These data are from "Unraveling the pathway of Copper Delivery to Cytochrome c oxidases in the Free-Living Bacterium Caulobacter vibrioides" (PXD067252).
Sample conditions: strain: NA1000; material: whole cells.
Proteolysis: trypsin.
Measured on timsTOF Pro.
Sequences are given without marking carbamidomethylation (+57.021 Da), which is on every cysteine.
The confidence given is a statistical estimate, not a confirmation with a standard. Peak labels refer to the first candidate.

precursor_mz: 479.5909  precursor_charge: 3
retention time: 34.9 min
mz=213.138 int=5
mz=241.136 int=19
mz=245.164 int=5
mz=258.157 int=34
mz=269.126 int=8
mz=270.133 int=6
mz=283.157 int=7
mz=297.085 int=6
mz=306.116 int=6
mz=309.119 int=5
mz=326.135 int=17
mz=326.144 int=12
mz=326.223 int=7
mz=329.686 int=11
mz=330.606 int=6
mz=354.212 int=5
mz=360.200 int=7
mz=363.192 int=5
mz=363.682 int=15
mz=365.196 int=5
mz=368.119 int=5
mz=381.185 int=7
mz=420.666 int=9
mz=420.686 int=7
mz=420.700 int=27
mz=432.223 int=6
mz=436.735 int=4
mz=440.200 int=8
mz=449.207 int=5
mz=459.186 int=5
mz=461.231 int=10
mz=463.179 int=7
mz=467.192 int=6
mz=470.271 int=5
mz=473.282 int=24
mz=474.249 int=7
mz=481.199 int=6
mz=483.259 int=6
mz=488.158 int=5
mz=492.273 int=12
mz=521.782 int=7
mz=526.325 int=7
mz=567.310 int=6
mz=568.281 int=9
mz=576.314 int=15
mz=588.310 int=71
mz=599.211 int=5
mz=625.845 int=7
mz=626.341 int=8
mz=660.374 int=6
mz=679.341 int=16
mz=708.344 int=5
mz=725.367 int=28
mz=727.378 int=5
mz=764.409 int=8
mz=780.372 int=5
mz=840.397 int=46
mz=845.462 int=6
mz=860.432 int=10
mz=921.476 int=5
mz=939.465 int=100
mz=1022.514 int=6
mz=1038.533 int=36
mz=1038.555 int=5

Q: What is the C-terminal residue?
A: Arginine (R).

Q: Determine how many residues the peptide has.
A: Residues: 12.

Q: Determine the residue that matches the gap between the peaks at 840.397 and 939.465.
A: For a gap of 99.068, the match is valine (V), with residue mass 99.068.

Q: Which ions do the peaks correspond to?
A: y3 +NAR 360.200, y4 +I 473.282, y5 +D 588.310, y6 +H 725.367, y6 2+ 363.192, y7 +D 840.397, y7 2+ 420.700, y8 +V 939.465, y9 +V 1038.533, y10 2+ +I 576.314, y11 2+ +V 625.845, y6-NH3 708.344, y8-H2O 2+ 461.231, y10-H2O 2+ 567.310, a2 258.157, DHD internal 368.119, VDHD internal 467.192, y11 2+ iso1 626.341

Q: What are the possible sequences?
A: WVIVVDHDINAR
Reliability: 0.99

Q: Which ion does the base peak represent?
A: You are looking at y8 at m/z 939.465, which corresponds to the last 8 residues (VDHDINAR), charge 1+.

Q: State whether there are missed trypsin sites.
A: Zero missed sites.

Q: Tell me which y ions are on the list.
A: y3, y4, y5, y6, y7, y8, y9, y10 and y11.

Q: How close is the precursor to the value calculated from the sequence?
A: Computed m/z 479.5930, giving -4.4 ppm error.